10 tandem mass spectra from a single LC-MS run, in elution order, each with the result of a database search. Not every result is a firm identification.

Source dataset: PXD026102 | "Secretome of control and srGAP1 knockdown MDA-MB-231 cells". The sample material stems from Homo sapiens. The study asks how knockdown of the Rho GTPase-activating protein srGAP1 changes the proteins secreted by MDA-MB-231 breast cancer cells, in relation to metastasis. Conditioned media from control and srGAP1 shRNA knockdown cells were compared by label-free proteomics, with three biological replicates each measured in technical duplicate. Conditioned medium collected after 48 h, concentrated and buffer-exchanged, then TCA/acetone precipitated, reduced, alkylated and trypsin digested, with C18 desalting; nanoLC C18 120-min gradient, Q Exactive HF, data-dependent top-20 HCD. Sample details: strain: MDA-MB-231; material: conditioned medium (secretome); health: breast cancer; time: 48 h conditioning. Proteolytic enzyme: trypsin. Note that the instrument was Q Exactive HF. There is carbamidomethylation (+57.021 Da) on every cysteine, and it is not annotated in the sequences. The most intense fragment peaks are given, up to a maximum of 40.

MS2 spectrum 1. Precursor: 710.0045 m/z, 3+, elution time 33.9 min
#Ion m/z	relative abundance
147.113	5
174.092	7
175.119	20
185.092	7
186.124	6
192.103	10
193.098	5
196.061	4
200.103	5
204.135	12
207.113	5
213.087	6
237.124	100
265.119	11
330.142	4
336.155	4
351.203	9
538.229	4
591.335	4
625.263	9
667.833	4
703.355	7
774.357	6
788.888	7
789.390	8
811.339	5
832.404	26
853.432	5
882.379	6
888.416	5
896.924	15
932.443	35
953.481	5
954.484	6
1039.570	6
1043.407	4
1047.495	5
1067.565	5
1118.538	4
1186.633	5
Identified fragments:
- y1 +R, 175.12
- y4 +YPR, 591.34
- y11++, 667.83
- y12++ +A, 703.36
- y14++ +GN, 788.89
- y15++ +S, 832.40
- y16++ +E, 896.92
- y17++ +A, 932.44
- b2 +TY, 265.12
- b3 +A, 336.16
- y9-NH3, 1118.54
- y16-NH3++, 888.42
- a2, 237.12
- AQ internal, 200.10
- SGNA internal, 330.14
- y14++ isotope, 789.39
Call: TYAESGNAQAAAICEYPRR (fairly high)
Mass error: +5.3 ppm | Protein: Peroxidasin homolog (PXDN, Q92626)

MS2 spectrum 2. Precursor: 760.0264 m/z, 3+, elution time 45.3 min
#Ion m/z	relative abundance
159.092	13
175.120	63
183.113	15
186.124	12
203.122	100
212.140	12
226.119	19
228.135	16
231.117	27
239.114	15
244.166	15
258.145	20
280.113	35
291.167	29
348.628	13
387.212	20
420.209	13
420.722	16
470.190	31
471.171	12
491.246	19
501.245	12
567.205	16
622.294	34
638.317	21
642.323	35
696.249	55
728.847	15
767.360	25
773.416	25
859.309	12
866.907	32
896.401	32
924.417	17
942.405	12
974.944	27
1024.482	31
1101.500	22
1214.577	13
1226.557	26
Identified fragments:
- y1 +R, 175.12
- y6, 773.42
- y6++, 387.21
- y10++, 622.29
- y12++ +NV, 728.85
- y14++ +FE, 866.91
- y15++ +D, 924.42
- y16++ +T, 974.94
- y17++ +V, 1024.48
- b2 +VM, 231.12
- y10-NH3, 1226.56
- a2, 203.12
- PEED internal, 471.17
Call: VMVTDFENVPEEDGTRFHR (fairly high)
Mass error: +3.9 ppm | Protein: Proprotein convertase subtilisin/kexin type 9 (PCSK9, Q8NBP7)

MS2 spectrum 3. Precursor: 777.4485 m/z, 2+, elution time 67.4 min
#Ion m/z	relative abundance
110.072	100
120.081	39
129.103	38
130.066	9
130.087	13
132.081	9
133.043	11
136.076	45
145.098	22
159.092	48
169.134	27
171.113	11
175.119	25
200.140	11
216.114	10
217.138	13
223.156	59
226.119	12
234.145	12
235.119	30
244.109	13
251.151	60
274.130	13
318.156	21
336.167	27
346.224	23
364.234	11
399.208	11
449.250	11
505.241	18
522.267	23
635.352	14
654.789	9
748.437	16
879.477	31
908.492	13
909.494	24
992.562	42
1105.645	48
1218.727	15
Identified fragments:
- y1 +R, 175.12
- y4 +PSY, 522.27
- y5 +L, 635.35
- y6 +L, 748.44
- y7 +M, 879.48
- y8 +L, 992.56
- y9 +L, 1105.65
- y10 +L, 1218.73
- b3 +TPH, 336.17
- b4 +L, 449.25
- y4-NH3, 505.24
- b3-H2O, 318.16
- a2, 171.11
- HL-CO internal, 223.16
- PH internal, 235.12
- HL internal, 251.15
- HLL internal, 364.23
- imm(H), 110.07
- imm(Y), 136.08
Call: TPHLLLMLLPSYR (high)
Mass error: +1.6 ppm | Protein: Transforming growth factor beta-2 proprotein (TGFB2, P61812)

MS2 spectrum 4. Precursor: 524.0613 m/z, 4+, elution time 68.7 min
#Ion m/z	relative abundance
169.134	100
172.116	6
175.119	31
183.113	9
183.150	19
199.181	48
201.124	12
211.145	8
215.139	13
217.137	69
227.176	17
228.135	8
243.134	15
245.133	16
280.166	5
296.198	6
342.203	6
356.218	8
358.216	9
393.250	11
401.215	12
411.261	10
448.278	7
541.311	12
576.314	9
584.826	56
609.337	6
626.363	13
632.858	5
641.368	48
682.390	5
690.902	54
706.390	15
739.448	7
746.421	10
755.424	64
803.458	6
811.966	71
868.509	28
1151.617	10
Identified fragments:
- y1 +R, 175.12
- y3 +PE, 401.22
- y5 +PK, 626.36
- y6 +L, 739.45
- y7++ +R, 448.28
- y8+++ +E, 342.20
- y9++ +G, 541.31
- y10++ +S, 584.83
- y11++ +I, 641.37
- y12++ +V, 690.90
- y13++ +E, 755.42
- y14++ +L, 811.97
- y15++ +L, 868.51
- b2 +LM, 245.13
- b3 +L, 358.22
- y5-NH3, 609.34
- y10-NH3, 1151.62
- y10-NH3++, 576.31
- y11-NH3++, 632.86
- y12-NH3++, 682.39
- y13-H2O++, 746.42
- y14-NH3++, 803.46
- a2, 217.14
- IS-H2O internal, 183.11
- LP-CO internal, 183.15
- LL-CO internal, 199.18
- IS internal, 201.12
- LP internal, 211.15
- LE-CO internal, 215.14
- LL internal, 227.18
- LE internal, 243.13
- LLE internal, 356.22
Call: LMLLLEVISGERLPKPER (high)
Mass error: +3.9 ppm | Protein: Alpha-actinin-4 (ACTN4, O43707)

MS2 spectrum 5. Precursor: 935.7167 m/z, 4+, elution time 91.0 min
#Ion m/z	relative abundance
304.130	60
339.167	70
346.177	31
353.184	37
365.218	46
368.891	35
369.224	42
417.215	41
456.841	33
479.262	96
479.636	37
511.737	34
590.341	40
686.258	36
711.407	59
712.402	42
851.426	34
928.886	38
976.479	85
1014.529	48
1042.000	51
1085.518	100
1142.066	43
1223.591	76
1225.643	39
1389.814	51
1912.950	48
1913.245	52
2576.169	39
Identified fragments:
- y3 +FAK, 365.22
- y4 +N, 479.26
- y14++, 851.43
- y16++ +SY, 976.48
- y17++ +M, 1042.00
- y18++ +S, 1085.52
- y19++ +L, 1142.07
- y20++ +Y, 1223.59
- b6, 711.41
- b3-NH3, 339.17
- b9-H2O, 1014.53
Call: QINLELYASYVYLSMSYYFDRDDVALKNFAK (fairly high)
Mass error: +2.6 ppm | Protein: Ferritin heavy chain (FTH1, P02794)

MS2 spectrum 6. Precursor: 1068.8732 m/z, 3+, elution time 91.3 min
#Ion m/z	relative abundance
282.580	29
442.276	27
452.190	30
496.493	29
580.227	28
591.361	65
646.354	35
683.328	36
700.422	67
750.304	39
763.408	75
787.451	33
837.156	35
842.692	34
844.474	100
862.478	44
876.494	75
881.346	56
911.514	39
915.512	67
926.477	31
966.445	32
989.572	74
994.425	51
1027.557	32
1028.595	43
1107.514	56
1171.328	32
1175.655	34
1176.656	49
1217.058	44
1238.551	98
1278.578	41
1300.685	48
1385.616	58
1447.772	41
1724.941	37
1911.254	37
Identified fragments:
- y6, 700.42
- y7 +S, 787.45
- y8 +G, 844.47
- y9 +A, 915.51
- y10 +L, 1028.60
- b6, 750.30
- b7 +M, 881.35
- b8 +I, 994.43
- b9 +I, 1107.51
- b10 +M, 1238.55
- b11 +F, 1385.62
Call: YADREDMIIMFVDSYDVILAGSPTELLK (fairly high)
Mass error: +6.5 ppm | Protein: Multifunctional procollagen lysine hydroxylase and glycosyltransferase LH3 (PLOD3, O60568)

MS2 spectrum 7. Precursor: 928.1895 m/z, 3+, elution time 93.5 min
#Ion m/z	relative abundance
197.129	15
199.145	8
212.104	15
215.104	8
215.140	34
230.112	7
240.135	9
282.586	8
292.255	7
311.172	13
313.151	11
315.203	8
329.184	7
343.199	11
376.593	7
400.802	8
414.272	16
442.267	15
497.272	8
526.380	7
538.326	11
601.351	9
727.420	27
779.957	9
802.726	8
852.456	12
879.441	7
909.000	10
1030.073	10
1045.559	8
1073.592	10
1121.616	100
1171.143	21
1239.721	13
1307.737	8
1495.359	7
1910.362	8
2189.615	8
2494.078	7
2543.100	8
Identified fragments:
- y6, 727.42
- y15++, 852.46
- y16++ +I, 909.00
- y20++, 1121.62
- y21++ +V, 1171.14
- b4, 329.18
- b5 +L, 442.27
- b3-H2O, 240.14
- b4-H2O, 311.17
- a5, 414.27
- VP internal, 197.13
- ASA-H2O internal, 212.10
- ASA internal, 230.11
- PSQ internal, 313.15
- ASAL internal, 343.20
Call: VASALVPSQLIYNLIVSATDLGPERR (low)

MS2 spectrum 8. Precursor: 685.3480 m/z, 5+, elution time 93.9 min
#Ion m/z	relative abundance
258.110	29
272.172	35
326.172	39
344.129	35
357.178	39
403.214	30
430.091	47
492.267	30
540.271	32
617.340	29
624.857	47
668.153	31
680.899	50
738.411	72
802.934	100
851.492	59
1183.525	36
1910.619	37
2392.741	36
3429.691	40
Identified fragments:
- y2 +PR, 272.17
- y3 +M, 403.21
- y4 +H, 540.27
- y6 +VV, 738.41
- y7 +L, 851.49
- PEV internal, 326.17
Call: VEKELTPEVLQEWLDELEEMMLVVHMPR (low)

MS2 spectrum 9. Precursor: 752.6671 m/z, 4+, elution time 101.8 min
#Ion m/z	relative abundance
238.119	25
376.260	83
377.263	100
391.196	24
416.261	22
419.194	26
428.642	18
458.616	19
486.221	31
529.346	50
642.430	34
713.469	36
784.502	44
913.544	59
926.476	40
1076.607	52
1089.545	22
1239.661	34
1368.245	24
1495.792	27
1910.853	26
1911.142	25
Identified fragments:
- y3 +QLR, 416.26
- y4 +L, 529.35
- y5 +L, 642.43
- y6 +A, 713.47
- y7 +A, 784.50
- y8 +E, 913.54
- y9 +Y, 1076.61
- y10 +Y, 1239.66
- b5, 486.22
- b9, 926.48
- b10 +Y, 1089.55
- PSAY internal, 419.19
Call: VEAEGVLLDYVVLLPSAYYEAALLQLR (fairly high)
Mass error: +2.5 ppm | Protein: Laminin subunit alpha-5 (LAMA5, O15230)

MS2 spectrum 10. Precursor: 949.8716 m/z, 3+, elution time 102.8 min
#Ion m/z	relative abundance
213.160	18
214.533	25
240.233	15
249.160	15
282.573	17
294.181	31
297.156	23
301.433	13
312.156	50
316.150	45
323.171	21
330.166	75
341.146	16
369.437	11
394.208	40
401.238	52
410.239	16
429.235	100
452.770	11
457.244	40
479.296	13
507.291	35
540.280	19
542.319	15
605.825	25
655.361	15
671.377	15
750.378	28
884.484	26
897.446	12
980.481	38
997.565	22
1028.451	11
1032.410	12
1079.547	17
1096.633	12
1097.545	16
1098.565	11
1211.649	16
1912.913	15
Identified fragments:
- y2 +FK, 294.18
- y3 +Y, 457.24
- y5 +TI, 671.38
- y7 +VN, 884.48
- y8 +L, 997.57
- y9 +V, 1096.63
- b3 +ITD, 330.17
- b4 +V, 429.24
- b5 +I, 542.32
- b3-H2O, 312.16
- a4, 401.24
- PQA internal, 297.16
- TDV internal, 316.15
- PPQ internal, 323.17
- PPQA internal, 394.21
- PQAI internal, 410.24
- PPQAI internal, 507.29
Call: ITDVIPPQAINEFTVLVLVNTIYFK (fairly high)
Mass error: +3.4 ppm | Protein: Antithrombin-III (SERPINC1, P41361)